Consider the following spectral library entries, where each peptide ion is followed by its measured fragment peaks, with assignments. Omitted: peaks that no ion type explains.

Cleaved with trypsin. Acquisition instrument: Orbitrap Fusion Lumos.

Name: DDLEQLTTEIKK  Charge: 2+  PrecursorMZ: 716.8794
129.102 [431] (y1-18) / 130.086 [152] (y1-17) / 147.113 [284] (y1) / 203.066 [170] (a2) / 215.139 [158] (internal LT)
231.061 [566] (b2) / 243.133 [325] (internal LE) / 275.207 [454] (y2) / 316.150 [132] (a3) / 332.146 [146] (internal TTE)
344.144 [656] (b3) / 388.291 [266] (y3) / 455.172 [199] (b4-18) / 471.779 [115] (y8-18^2+) / 472.285 [121] (y8-18^2+ iso1)
473.186 [371] (b4) / 517.335 [136] (y4) / 601.247 [121] (b5) / 618.380 [329] (y5) / 719.429 [999] (y6)
832.513 [938] (y7) / 942.561 [131] (y8-18) / 943.545 [539] (y8-17) / 960.565 [990] (y8) / 1071.610 [146] (y9-18)
1089.614 [828] (y9) / 1202.699 [143] (y10)
Assignment confidence: 99%